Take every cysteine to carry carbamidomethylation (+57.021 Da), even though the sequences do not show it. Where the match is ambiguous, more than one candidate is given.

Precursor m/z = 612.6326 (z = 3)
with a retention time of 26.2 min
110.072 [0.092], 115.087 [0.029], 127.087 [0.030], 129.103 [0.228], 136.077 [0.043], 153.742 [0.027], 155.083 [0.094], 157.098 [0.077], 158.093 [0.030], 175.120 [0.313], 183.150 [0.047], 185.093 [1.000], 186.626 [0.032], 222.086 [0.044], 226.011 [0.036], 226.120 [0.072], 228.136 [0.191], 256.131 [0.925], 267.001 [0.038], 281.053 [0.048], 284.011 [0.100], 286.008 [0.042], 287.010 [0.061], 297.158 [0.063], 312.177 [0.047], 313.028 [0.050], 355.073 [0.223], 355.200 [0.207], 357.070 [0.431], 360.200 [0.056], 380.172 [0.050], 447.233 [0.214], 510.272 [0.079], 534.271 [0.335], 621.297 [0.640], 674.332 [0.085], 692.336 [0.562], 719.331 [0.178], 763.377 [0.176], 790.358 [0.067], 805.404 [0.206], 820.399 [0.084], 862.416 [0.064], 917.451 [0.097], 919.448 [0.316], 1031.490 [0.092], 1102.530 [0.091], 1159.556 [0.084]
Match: [Acetyl]-AAAVGAGHGAGGPGAASSSGGAR
Confidence: confident
Molecular formula: C73H118N28O28; Calculated monoisotopic mass: 1834.8670 Da; Explained intensity: 77%; Species: Homo sapiens; Observed mass: 1834.876 Da
Interpreted peaks: 175.12 = y1 +R | 360.20 = y4 +GGA | 447.23 = y5 +S | 534.27 = y6 +S | 621.30 = y7 +S | 692.34 = y8 +A | 763.38 = y9 +A | 820.40 = y10 +G | 917.45 = y11 +P | 1031.49 = y13 +GG | 1102.53 = y14 +A | 1159.56 = y15 +G | 185.09 = b2 +[Acetyl]-AA | 256.13 = b3 +A | 355.20 = b4 +V | 805.40 = b10 | 862.42 = b11 +G | 919.45 = b12 +G | 158.09 = y1-NH3 | 674.33 = y8-H2O | 157.10 = a2 | 228.14 = a3 | 127.09 = int. GP-CO | 155.08 = int. GP | 226.12 = int. PGA | 297.16 = int. PGAA | 110.07 = Imm-H

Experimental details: Origin (species): Homo sapiens. Fragmentation by HCD.